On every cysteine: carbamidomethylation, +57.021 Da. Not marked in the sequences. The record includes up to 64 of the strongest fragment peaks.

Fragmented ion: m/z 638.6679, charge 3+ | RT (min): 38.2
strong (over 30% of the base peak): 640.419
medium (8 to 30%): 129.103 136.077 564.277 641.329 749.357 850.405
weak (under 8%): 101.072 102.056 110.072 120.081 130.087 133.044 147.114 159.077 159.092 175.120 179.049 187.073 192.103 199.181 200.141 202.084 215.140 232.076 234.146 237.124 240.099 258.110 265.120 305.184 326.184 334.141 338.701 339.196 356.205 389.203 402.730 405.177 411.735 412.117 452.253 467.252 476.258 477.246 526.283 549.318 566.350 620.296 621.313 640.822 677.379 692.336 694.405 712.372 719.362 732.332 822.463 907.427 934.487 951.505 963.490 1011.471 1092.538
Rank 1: QARPLQQELTGQSSTNR [99%]
Mods: none
Elemental formula: C77H132N28O29
Calculated monoisotopic mass: 1912.9715 Da
Matched intensity: 34%
Protein's organism: Candida albicans
Precursor neutral mass: 1912.982 Da
Order not fixed by the main ion series: Q1-R3, P4-L5, S14-N16
Peak identities: 850.405 -> y8+ | 749.357 -> y7+ | 564.277 -> y5+ | 101.072 -> a1+ | 694.405 -> b6+ | 951.505 -> b8+ | 175.120 -> y1+ | 467.252 -> b8-H2O++ | 963.490 -> y9+ | 476.258 -> b8++ | 477.246 -> y4+ | 549.318 -> b5-NH3+ | 102.056 -> imm(E) | 692.336 -> y6+ | 411.735 -> b7++ | 677.379 -> b6-NH3+ | 566.350 -> b5+ | 402.730 -> b7-H2O++ | 822.463 -> b7+ | 356.205 -> b3+ | 934.487 -> b8-NH3+ | 338.701 -> b6-H2O++ | 339.196 -> b6-NH3++ | 1092.538 -> y10+ | 732.332 -> y7-NH3+

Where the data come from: Sample: Candida albicans. Conditions of this sample: material: isolated mitochondria; extract: FASP trypsin digest. Cleavage enzyme: trypsin. Instrument and fragmentation method: LTQ Orbitrap Elite, HCD.